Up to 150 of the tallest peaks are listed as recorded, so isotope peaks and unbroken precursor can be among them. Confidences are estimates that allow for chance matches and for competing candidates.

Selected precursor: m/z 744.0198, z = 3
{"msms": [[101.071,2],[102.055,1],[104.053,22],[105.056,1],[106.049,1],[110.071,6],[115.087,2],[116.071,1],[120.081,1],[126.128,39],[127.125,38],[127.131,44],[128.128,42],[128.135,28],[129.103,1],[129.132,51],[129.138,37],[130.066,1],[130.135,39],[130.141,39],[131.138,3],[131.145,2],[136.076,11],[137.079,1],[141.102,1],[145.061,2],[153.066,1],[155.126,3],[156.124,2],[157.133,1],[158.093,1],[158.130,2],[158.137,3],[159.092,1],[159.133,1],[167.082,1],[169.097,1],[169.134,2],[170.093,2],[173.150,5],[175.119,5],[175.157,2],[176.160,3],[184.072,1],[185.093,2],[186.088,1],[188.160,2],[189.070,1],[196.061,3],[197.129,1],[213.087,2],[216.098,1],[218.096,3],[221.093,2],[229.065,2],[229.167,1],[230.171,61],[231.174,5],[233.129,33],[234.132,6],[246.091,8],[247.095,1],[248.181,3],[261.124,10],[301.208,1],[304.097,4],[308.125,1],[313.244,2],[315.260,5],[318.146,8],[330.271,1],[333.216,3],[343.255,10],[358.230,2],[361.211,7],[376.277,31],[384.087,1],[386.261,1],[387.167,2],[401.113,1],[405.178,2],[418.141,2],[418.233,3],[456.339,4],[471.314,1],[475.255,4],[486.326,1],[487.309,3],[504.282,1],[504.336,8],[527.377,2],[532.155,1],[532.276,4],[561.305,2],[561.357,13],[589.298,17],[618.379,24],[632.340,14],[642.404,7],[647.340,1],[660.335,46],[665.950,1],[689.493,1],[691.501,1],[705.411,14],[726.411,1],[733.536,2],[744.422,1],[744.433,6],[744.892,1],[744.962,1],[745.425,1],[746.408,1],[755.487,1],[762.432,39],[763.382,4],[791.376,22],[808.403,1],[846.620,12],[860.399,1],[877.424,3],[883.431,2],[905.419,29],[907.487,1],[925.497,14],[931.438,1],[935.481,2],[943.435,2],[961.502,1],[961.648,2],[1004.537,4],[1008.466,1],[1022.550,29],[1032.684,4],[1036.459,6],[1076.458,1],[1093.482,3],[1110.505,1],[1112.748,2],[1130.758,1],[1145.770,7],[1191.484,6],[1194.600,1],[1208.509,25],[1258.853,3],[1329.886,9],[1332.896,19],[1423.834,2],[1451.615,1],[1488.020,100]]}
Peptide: (tmt)-MGGGGAMNMGDPYGSGGQK(tmt)
How sure: 99%
Calculated monoisotopic mass: 2229.0382 Da
Mass error: -0.3 ppm
Explained intensity: 76%
Cleavages seen: 18 of 18
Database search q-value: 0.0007
Source protein: Splicing factor, proline- and glutamine-rich (SFPQ, P23246)
Location: 612-630
Residues the ladder does not order: none
Explained peaks:
  376.277 y1
  504.336 y2
  561.357 y3
  618.379 y4
  705.411 y5
  762.432 y6
  925.497 y7
  1022.550 y8
  1194.600 y10
  361.211 b1
  418.233 b2
  475.255 b3
  532.276 b4
  589.298 b5
  660.335 b6
  791.376 b7
  905.419 b8
  1036.459 b9
  1093.482 b10
  1208.509 b11
  486.326 y2-H2O
  487.309 y2-NH3
  907.487 y7-H2O
  1004.537 y8-H2O
  1076.458 b10-NH3
  1191.484 b11-NH3
  333.216 a1
  504.282 a4
  561.305 a5
  632.340 a6
  763.382 a7
  877.424 a8
  1008.466 a9
  145.061 internal GS
  158.093 internal GQ-CO
  185.093 internal DP-CO
  186.088 internal GQ
  189.070 internal MG
  213.087 internal DP
  218.096 internal MN-CO
  221.093 internal YG
  233.129 internal PY-CO
  246.091 internal MN
  261.124 internal PY
  304.097 internal MGD
  308.125 internal YGS
  318.146 internal PYG
  405.178 internal PYGS
  418.141 internal NMGD
  101.071 imm(Q)
  104.053 imm(M)
  136.076 imm(Y)
  230.171 cleaved tag
  126.128 reporter ion
  127.125 reporter ion
  127.131 reporter ion
  128.128 reporter ion
  128.135 reporter ion
  129.132 reporter ion
  129.138 reporter ion
  130.135 reporter ion
  130.141 reporter ion
  131.138 reporter ion
  131.145 reporter ion
  105.056 imm(M) isotope
  137.079 imm(Y) isotope
  231.174 cleaved tag isotope
  234.132 internal PY-CO isotope
  247.095 internal MN isotope

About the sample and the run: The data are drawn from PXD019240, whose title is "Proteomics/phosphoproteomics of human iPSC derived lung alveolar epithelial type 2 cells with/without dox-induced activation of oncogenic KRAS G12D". Source organism: Homo sapiens. Sample conditions: strain: iPSC line with NKX2-1 GFP and SFTPC tdTomato reporters; material: iPSC-derived alveolar epithelial type 2 cells; genotype: doxycycline-inducible KRAS G12D in AAVS1; extract: whole proteome; tmt mix: doxycycline vs vehicle. The digesting enzyme was trypsin. Mass spectrometer: Q Exactive HF-X. Processing: isotope clusters collapsed and converted to charge 1; other peaks left as measured.